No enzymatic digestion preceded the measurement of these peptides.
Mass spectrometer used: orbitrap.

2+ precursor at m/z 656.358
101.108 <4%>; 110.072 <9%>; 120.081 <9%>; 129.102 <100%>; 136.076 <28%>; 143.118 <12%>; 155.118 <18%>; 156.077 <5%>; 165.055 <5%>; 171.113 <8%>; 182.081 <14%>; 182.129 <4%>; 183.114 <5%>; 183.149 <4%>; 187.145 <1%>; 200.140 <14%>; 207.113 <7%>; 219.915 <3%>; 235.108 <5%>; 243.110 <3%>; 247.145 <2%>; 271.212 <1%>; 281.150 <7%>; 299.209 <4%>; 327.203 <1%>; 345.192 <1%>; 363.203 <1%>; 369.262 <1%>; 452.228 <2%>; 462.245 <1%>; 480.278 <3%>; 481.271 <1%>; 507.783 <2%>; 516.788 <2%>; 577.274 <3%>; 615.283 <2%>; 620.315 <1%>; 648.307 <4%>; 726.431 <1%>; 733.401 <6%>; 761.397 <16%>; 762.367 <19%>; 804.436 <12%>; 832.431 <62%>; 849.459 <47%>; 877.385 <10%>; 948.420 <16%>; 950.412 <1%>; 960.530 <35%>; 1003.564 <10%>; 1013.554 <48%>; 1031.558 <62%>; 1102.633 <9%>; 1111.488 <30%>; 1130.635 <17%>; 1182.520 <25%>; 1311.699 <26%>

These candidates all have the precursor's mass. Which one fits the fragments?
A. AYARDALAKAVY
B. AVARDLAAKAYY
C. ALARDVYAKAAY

Answer A: AYARDALAKAVY. Matching the b and y ions to the spectrum gives 12 for A, 3 for B and 2 for C.

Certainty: 99%
What each peak is: 101.11 immonium K; 136.08 immonium Y; 143.12 internal-AV-CO; 171.11 internal-AV; 182.08 y1; 207.11 a2; 235.11 b2; 281.15 y2; 299.21 internal-KAV; 462.25 b4; 480.28 y4; 577.27 b5; 620.32 a6; 648.31 b6; 733.40 a7; 761.40 b7; 804.44 a8; 832.43 b8; 960.53 b9; 1003.56 a10; 1013.55 b10-H2O; 1031.56 b10; 1102.63 a11; 1130.64 b11; 1311.70 parent
Apparently also in the isolation window: KAYADFYRNY/2 at m/z 655.81, with 200.14 b2; 363.20 b3; 452.23 y3; 877.39 y6; 948.42 y7; 1111.49 y8; 1182.52 y9